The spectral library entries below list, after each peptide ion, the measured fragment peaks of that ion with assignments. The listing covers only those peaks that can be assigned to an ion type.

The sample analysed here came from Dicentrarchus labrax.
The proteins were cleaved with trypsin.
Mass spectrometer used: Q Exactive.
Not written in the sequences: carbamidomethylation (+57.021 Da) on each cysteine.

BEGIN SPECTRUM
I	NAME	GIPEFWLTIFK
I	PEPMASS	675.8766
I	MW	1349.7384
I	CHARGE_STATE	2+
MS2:
* 120.081 / 465 "Imm-F"
* 129.102 / 297 "y1-18"
* 130.086 / 174 "y1-17"
* 143.118 / 827 "a2"
* 147.113 / 299 "y1"
* 159.092 / 218 "Imm-W"
* 171.113 / 109 "b2"
* 199.108 / 919 "internal PE-28"
* 215.139 / 67 "internal LT"
* 227.103 / 999 "internal PE"
* 276.171 / 72 "y2-18"
* 294.181 / 431 "y2"
* 306.160 / 47 "internal FW-28"
* 334.155 / 110 "internal FW"
* 374.171 / 363 "internal PEF"
* 383.208 / 78 "internal WLT-18"
* 401.219 / 57 "internal WLT"
* 407.265 / 119 "y3"
* 447.240 / 76 "internal FWL"
* 508.313 / 312 "y4"
* 548.285 / 123 "internal FWLT"
* 560.251 / 144 "internal PEFW"
* 590.824 / 261 "y9^2+"
* 621.397 / 247 "y5"
* 673.335 / 91 "internal PEFWL"
* 774.382 / 113 "internal PEFWLT"
* 807.477 / 280 "y6"
* 954.545 / 703 "y7"
* 1083.588 / 284 "y8"
* 1180.642 / 127 "y9"
END SPECTRUM
ID confidence: almost certain, 99%

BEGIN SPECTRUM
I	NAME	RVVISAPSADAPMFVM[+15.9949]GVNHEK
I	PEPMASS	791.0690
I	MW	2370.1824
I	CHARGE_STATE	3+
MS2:
* 185.092 / 109 "internal PS"
* 201.105 / 71 "internal PM-28"
* 229.100 / 73 "internal PM"
* 252.108 / 52 "internal NH"
* 258.145 / 128 "y2-18"
* 371.155 / 463 "internal PSAD"
* 371.230 / 53 "internal VISA"
* 376.167 / 53 "internal PMF"
* 413.214 / 91 "y3"
* 432.258 / 67 "b9-18^2+"
* 442.193 / 111 "internal PSADA"
* 468.329 / 129 "b4"
* 510.230 / 55 "y4-17"
* 525.287 / 57 "b11-18^2+"
* 527.258 / 118 "y4"
* 537.351 / 82 "b5-18"
* 555.361 / 103 "b5"
* 582.823 / 71 "b12^2+"
* 598.403 / 202 "a6"
* 626.325 / 93 "y5"
* 626.398 / 966 "b6"
* 652.810 / 207 "y11^2+"
* 666.322 / 81 "y6-17"
* 683.345 / 312 "y6"
* 766.379 / 102 "y7-64"
* 810.482 / 109 "b8"
* 830.381 / 165 "y7"
* 853.521 / 61 "a9"
* 881.522 / 56 "b9"
* 929.449 / 113 "y8"
* 979.520 / 76 "b10-17"
* 996.547 / 999 "b10"
* 1039.585 / 70 "a11"
* 1067.584 / 912 "b11"
* 1076.517 / 105 "y9"
* 1143.563 / 167 "y10-64"
* 1207.554 / 60 "y10"
* 1240.616 / 271 "y11-64"
* 1295.677 / 66 "b13"
* 1304.613 / 174 "y11"
* 1305.614 / 199 "y11 13C"
END SPECTRUM
ID confidence: highly likely, 85%
Runners-up: RVVISAPSADAPM[+15.9949]FVMGVNHEK (less likely, 15%)